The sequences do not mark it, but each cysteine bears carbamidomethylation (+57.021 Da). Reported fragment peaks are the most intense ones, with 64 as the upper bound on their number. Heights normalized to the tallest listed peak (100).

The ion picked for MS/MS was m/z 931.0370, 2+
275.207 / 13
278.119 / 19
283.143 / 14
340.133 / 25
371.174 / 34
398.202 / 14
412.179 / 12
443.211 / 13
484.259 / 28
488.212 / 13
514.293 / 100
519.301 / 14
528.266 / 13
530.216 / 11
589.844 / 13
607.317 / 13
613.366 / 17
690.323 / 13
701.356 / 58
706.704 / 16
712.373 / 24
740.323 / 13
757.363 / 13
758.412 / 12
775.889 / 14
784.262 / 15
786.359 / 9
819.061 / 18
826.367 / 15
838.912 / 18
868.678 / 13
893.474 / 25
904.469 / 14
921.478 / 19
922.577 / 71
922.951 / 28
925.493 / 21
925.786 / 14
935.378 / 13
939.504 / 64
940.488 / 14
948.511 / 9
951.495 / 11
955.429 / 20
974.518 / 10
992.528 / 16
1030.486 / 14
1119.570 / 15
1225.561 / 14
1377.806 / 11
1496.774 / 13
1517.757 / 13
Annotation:
371.174 → b3
484.259 → b4
514.293 → y4
613.366 → y5
712.373 → b6
921.478 → b8-H2O
922.577 → y8
939.504 → b8
1377.806 → y12
ID: (+26.02)-VNMILDNLPLVVPIER (tentative)
Observed mass: 1860.059 Da

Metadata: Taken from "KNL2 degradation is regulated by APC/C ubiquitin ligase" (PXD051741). The sample was taken from Arabidopsis thaliana. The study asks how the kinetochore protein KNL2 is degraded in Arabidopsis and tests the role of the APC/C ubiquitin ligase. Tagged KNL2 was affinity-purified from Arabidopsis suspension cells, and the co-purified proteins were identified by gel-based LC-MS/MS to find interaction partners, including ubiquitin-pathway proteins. Proteolysis: trypsin. The instrument in this experiment was maXis.